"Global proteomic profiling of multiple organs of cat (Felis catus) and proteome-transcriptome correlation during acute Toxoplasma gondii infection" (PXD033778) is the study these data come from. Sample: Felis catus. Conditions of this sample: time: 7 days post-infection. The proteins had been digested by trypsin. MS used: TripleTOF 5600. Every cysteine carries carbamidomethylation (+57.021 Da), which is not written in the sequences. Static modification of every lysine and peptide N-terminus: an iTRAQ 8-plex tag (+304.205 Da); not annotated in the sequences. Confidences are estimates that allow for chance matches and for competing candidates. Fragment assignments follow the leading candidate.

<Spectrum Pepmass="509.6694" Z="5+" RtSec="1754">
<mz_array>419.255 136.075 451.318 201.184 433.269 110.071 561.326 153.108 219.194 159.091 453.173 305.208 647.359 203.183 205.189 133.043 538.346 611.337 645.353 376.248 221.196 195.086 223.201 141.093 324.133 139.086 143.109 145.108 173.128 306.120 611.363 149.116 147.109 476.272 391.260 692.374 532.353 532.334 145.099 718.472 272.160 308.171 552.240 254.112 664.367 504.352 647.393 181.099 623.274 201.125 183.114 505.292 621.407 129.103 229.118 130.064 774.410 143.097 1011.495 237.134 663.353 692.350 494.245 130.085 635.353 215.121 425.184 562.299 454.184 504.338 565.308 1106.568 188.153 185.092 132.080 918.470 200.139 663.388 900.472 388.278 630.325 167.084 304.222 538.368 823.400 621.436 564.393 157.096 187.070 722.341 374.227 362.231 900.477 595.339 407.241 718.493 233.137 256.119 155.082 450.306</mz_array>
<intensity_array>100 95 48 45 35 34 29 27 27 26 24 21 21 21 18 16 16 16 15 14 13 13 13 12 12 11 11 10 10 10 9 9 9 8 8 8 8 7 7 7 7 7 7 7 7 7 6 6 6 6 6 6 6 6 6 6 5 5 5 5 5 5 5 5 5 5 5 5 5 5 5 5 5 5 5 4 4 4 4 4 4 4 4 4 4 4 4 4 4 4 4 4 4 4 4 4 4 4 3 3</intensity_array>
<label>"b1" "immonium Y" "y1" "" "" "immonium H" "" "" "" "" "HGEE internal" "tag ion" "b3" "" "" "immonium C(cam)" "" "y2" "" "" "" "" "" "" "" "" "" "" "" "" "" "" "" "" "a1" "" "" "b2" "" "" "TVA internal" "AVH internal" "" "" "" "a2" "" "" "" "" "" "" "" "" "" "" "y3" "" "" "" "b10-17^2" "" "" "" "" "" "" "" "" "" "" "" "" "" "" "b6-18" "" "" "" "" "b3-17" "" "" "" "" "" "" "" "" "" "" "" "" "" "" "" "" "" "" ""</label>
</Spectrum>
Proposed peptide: NLDSTTVAVHGEEIYCK, highly likely, 90%
Modified residues: only the fixed ones
Calculated monoisotopic mass: 2543.3151 Da
Error: -1.8 ppm
Share of listed intensity explained: 38%
Cleavages seen: 6 of 16
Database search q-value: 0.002
Protein: Cysteine and glycine-rich protein 1 (CSRP1, A0ABI7W8H2)
Protein positions: 97-113
Taxon: Felis catus
Stretches of unproven order: S4-I14